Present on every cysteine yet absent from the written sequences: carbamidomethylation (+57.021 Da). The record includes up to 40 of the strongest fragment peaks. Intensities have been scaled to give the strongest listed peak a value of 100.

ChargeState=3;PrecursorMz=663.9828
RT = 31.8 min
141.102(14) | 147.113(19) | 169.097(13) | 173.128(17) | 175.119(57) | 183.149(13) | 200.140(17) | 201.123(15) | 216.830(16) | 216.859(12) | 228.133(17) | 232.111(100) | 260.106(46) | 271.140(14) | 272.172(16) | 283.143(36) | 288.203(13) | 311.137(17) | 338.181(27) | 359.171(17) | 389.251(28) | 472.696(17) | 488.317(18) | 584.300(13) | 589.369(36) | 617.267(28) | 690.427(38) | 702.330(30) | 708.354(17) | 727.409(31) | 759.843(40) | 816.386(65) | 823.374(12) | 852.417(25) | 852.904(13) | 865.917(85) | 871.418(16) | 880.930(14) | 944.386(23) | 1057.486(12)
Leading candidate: CVVLDEATAQVDRENDR - 90%
Modifications: only the fixed ones | Chemical formula: C79H132N26O32S | Monoisotopic mass: 1988.9222 Da | Backbone bonds with an ion: 5 of 16 | Protein match: ABC-type metal ion transporter (QR46_2984, A0A132NSP5) | Location: 1496-1512 | Protein's organism: Giardia duodenalis | Precursor neutral mass: 1988.927 Da | Order not shown by the fragments: C1-V2, E6-D16
Peaks accounted for: 232.111 is a2; 865.917 is y15^2; 816.386 is y14^2; 175.119 is y1; 260.106 is b2; 759.843 is y13^2; 702.330 is y12^2; 359.171 is b3; 200.140 is int. QV-28; 228.133 is int. QV

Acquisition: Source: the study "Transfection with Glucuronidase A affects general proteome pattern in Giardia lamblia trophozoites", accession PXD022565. The material is from Giardia duodenalis assemblage B. Sample conditions: strain: WBC6; material: trophozoites; genotype: wild type (untransfected); medium: modified TYI-S-33. The peptides come from proteins digested with trypsin. Fragmentation by HCD; spectra measured on Q Exactive HF.